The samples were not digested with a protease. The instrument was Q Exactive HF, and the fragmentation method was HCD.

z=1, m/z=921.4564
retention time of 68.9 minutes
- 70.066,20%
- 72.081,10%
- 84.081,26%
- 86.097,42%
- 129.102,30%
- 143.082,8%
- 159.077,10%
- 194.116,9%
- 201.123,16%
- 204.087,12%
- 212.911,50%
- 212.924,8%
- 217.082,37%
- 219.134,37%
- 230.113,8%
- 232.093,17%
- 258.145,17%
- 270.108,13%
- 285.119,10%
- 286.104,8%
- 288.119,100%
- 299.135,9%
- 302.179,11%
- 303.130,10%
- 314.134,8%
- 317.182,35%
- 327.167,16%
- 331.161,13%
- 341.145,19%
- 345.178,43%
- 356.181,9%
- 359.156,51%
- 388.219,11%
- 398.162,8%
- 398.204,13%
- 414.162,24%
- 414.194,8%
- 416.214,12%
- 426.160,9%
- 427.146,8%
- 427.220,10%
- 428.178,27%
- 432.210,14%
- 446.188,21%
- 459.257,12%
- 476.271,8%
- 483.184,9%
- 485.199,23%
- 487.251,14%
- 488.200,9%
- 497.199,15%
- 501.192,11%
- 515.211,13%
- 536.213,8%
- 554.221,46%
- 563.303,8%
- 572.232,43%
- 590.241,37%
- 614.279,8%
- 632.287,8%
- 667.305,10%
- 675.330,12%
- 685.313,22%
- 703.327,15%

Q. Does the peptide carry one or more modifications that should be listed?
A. Modifications to report: none.

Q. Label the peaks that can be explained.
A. 219.134 [y2 +SL], 476.271 [y5 +SGI], 563.303 [y6 +S], 217.082 [b2 +SE], 288.119 [b3 +A], 359.156 [b4 +A], 446.188 [b5 +S], 590.241 [b7 +SG], 703.327 [b8 +I], 201.123 [y2-H2O], 428.178 [b5-H2O], 515.211 [b6-H2O], 572.232 [b7-H2O], 685.313 [b8-H2O], 331.161 [a4], 675.330 [a8], 230.113 [internal AAS], 232.093 [internal SSG], 258.145 [internal SGI], 303.130 [internal ASSG], 345.178 [internal SSGI], 86.097 [imm. L/I]

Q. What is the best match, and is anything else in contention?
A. SEAASSGISL
Estimated probability: 0.99

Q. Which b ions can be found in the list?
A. b2, b3, b4, b5, b7 and b8.

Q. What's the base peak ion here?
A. The peak at m/z 288.119 is the ion b3, which here means the first 3 residues (SEA), charge 1+.